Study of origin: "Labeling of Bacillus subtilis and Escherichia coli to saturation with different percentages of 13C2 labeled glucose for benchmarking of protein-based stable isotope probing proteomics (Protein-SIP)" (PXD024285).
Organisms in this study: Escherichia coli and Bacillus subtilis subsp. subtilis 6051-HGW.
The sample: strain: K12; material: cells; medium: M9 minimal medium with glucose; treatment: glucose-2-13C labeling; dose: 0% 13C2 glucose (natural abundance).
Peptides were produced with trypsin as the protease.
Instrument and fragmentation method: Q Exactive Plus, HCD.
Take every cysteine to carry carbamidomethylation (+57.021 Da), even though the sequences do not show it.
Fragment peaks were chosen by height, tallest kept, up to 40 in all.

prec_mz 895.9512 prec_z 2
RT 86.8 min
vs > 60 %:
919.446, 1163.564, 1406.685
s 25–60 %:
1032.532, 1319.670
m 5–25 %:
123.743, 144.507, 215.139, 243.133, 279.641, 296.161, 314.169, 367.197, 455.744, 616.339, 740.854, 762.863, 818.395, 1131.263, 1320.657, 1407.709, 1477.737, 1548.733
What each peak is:
ion	m/z
y5	616.339
y7 +SD	818.395
y8 +T	919.446
y9 +L	1032.532
y10 +M	1163.564
y12 +GV	1319.670
y13 +S	1406.685
y14 +A	1477.737
b2 +EL	243.133
b3 +A	314.169
b3-H2O	296.161
b4-H2O	367.197
a2	215.139
Ranked matches:
1) ELAASGVMLTSDENVVR - confident
Molecular formula: C74H127N21O28S
Theoretical neutral mass: 1789.8880 Da
Explained intensity: 82%
Backbone bonds with an ion: 9 of 16
Source protein: Protein HflK (hflK, P0ABC8)
Residues: 142-158
Measured neutral mass: 1789.888 Da
Residues whose order the peaks leave open: E1-L2, G6-V7, S11-D12, E13-R17